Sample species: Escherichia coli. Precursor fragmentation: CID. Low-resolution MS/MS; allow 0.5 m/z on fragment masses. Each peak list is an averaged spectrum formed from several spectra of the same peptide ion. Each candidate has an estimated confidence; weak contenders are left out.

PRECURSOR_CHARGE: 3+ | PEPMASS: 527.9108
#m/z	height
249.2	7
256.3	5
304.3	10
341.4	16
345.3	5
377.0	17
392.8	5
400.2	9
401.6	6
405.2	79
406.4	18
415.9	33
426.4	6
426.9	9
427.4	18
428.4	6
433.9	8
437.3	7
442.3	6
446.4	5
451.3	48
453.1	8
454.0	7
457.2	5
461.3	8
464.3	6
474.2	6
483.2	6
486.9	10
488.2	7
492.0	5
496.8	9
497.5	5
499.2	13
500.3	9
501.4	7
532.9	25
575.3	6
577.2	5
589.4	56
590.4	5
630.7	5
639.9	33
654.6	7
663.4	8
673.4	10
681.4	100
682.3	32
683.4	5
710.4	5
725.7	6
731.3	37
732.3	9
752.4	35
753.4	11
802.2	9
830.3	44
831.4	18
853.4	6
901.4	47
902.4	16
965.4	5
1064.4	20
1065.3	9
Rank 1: AHYDDEVAYITER (confident)
Modified residues: none; Chemical formula: C69H100N18O25; Species: Escherichia coli
Fragment matches: {"y2": 304.3, "y5++": 341.4, "y6++": 377.0, "y3": 405.2, "y3 iso1": 406.4, "b7++": 415.9, "y7++": 426.4, "b8++": 451.3, "b9++": 532.9, "b10++": 589.4, "b11++": 639.9, "y5-H2O": 663.4, "y5": 681.4, "y5 iso1": 682.3, "b6": 731.3, "b6 iso1": 732.3, "y6": 752.4, "y6 iso1": 753.4, "b7": 830.3, "b7 iso1": 831.4, "b8": 901.4, "b8 iso1": 902.4, "b9": 1064.4, "b9 iso1": 1065.3}